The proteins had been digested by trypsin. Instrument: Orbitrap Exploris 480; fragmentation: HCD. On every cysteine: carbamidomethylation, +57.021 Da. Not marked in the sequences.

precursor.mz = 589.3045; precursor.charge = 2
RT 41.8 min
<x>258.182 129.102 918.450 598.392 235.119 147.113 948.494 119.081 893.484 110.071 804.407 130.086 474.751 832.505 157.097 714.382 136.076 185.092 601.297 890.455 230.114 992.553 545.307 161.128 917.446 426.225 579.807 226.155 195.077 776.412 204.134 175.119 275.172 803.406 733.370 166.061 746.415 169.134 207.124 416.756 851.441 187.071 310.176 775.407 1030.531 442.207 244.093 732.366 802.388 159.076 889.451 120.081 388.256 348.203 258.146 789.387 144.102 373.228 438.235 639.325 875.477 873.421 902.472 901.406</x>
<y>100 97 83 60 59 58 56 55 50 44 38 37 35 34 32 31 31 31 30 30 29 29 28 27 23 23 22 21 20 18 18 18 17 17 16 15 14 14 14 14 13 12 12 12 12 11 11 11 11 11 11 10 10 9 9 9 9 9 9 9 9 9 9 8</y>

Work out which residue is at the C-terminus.
Lysine [K].

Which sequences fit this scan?
TQPHIYAGYK, probability 99%

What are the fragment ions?
  147.113 y1
  310.176 y2
  438.235 y4
  601.297 y5
  714.382 y6
  851.441 y7
  426.225 y7++
  948.494 y8
  474.751 y8++
  230.114 b2
  129.102 y1-H2O
  130.086 y1-NH3
  348.203 internal-PHI
  639.325 internal-PHIYAG
  110.071 immonium H
  136.076 immonium Y

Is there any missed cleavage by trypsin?
No missed sites.

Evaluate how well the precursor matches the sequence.
The calculated m/z comes out at 589.3037, for an error of +1.4 ppm.